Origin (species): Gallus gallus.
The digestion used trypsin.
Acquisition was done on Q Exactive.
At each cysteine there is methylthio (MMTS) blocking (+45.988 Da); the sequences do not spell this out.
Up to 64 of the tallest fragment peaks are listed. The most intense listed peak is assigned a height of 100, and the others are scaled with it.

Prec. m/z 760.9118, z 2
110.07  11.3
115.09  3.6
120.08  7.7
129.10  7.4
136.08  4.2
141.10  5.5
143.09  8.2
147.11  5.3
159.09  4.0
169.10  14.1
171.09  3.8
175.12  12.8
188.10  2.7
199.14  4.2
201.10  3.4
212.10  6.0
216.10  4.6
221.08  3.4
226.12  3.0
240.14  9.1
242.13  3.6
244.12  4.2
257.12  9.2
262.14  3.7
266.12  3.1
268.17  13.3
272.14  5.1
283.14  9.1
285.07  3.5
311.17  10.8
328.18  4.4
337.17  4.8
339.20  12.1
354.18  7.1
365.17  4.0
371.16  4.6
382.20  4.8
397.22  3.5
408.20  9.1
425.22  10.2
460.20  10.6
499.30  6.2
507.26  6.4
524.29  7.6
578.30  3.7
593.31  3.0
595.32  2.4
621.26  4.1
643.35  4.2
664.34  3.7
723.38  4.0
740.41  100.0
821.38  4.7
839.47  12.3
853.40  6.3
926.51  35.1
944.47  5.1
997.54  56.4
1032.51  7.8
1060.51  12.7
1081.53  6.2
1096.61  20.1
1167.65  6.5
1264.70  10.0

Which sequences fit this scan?
AANPAVASVPGSPGLGR (confidence 99%)

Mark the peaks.
- 740.41: y8
- 997.54: y11
- 926.51: y10
- 1096.61: y12
- 169.10: PA internal
- 268.17: PAV internal
- 175.12: y1
- 839.47: y9
- 339.20: PAVA internal
- 425.22: b5
- 1264.70: y14
- 257.12: b3
- 283.14: ANP internal
- 524.29: b6
- 354.18: b4
- 1167.65: y13
- 507.26: b6-NH3
- 499.30: y5
- 212.10: NP internal
- 141.10: PA-CO internal
- 643.35: y7
- 723.38: y8-NH3
- 578.30: b7-NH3
- 664.34: b8-H2O
- 115.09: a2
- 397.22: a5
- 595.32: b7

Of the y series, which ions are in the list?
y1, y5, y7, y8, y9, y10, y11, y12, y13 and y14.

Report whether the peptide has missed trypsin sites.
Zero missed sites.

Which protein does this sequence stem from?
Tensin-1 (TNS1, Q04205), residues 1287 to 1303; it is shared, with other genes numbering 5.